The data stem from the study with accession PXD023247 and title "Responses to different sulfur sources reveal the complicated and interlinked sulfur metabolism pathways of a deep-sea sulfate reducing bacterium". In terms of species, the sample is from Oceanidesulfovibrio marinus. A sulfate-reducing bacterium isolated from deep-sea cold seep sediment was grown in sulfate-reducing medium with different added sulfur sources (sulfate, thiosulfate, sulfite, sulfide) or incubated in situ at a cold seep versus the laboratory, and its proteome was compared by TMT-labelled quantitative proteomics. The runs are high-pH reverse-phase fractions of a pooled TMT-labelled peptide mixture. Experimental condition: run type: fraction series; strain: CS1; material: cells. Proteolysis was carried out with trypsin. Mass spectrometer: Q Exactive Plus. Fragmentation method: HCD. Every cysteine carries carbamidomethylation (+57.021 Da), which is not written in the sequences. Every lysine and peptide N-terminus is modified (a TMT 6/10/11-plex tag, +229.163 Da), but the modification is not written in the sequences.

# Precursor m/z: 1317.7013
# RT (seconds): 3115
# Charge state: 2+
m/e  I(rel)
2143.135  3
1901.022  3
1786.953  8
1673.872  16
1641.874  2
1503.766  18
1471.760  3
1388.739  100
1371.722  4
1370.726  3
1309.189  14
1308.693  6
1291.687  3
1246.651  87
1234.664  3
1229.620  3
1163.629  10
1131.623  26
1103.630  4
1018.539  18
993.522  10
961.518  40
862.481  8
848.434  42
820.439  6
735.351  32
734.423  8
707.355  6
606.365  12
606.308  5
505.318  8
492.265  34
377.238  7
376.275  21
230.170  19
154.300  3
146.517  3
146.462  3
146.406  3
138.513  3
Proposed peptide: FDNEIIGIDPGAGIMQQTEK
P(correct): 99%
Mods: only the fixed ones
Formula: C110[13C]8H190N26[15N]2O37S
Error: +3.9 ppm
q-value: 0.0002
Protein: Glycine betaine ABC transporter substrate-binding protein (DQK91_03140, A0A6P1ZJF1)
Residues: 134-153
Precursor neutral mass: 2633.388 Da
Residues the ladder does not order: G13-I14
Labelled peaks:
1388.739 y11+
1246.651 b9+
848.434 b5+
961.518 b6+
492.265 b2+
735.351 b4+
1131.623 b8+
376.275 y1+
230.170 whole tag
1018.539 b7+
1503.766 y12+
1673.872 y14+
1309.189 precursor-NH3++
606.365 y3+
993.522 y6+
1163.629 y8+
505.318 y2+
734.423 y4+
862.481 y5+
1786.953 y15+
377.238 b1+
820.439 a5+
1308.693 precursor-H2O++
707.355 a4+
606.308 b3+
1371.722 y11-NH3+
1103.630 a8+
1291.687 y10+
1370.726 y11-H2O+
1234.664 y9+
1471.760 b12+
2143.135 y18+
1229.620 b9-NH3+
1641.874 b14+